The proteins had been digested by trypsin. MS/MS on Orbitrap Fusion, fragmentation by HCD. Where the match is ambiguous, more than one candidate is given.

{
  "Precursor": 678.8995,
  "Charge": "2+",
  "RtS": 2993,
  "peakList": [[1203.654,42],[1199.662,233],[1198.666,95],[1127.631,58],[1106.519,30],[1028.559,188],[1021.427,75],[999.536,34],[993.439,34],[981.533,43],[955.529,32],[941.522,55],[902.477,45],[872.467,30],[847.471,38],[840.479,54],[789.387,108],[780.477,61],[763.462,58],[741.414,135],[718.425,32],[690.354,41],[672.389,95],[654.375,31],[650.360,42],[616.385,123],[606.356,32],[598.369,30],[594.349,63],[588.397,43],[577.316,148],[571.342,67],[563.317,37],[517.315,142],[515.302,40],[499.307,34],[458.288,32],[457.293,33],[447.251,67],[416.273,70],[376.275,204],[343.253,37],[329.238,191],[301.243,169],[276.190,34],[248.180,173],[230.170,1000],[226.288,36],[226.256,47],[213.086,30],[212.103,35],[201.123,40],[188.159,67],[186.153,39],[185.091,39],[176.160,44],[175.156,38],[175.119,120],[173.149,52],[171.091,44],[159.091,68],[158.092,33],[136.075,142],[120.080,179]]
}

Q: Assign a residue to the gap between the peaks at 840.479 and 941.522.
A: Delta = 101.043; match: threonine (T) (residue mass 101.048).

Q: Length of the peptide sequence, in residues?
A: It contains 7 residues.

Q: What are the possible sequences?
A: [TMT6plex]-VSTVFW[Dioxidation]K[TMT6plex] - fairly high

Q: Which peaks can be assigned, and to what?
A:
y1: 376.275
y2: 594.349
y3: 741.414
y4: 840.479
y5: 941.522
y6: 1028.559
b1: 329.238
b2: 416.273
b3: 517.315
b4: 616.385
b5: 763.462
b6: 981.533
y2-NH3: 577.316
b3-H2O: 499.307
b4-H2O: 598.369
a1: 301.243
immonium F: 120.080
immonium W: 159.091
whole tag: 230.170

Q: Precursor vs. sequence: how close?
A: Calculation gives m/z 678.9000, hence an error of -0.8 ppm.

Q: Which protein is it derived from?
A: Eukaryotic translation initiation factor 3 subunit A (EIF3A, Q14152), residues 279 to 285.

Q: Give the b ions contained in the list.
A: b1, b2, b3, b4, b5 and b6.

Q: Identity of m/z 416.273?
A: The signal at m/z 416.273 corresponds to b2, namely the first 2 residues (VS), charge 1+.